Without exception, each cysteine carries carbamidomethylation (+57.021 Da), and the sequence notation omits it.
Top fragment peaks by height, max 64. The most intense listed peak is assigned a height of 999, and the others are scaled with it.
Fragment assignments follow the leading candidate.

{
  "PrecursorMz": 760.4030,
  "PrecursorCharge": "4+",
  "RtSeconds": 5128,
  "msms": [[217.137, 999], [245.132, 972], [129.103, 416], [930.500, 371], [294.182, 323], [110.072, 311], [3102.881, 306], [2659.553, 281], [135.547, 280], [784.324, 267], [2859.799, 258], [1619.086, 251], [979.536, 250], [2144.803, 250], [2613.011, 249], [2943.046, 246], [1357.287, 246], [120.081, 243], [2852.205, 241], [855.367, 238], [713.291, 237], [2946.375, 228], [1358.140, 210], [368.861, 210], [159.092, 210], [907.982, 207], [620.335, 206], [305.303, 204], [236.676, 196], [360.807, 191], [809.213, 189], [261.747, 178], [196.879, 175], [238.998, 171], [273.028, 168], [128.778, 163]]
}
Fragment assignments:
294.182,y2+
713.291,y6+
784.324,y7+
855.367,y8+
620.335,b16+++
979.536,b17++
129.103,y1-H2O+
110.072,immonium H
120.081,immonium F
159.092,immonium W
Assignment: KPIRSTVLSLDWHPNNVLLAAGSCDFK, probability 60%
Observed mass: 3037.583 Da

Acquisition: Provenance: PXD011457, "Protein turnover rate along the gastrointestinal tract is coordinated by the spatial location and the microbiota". Sampled organism(s): Mus musculus. The peptides result from digestion with trypsin. Fragmented using HCD.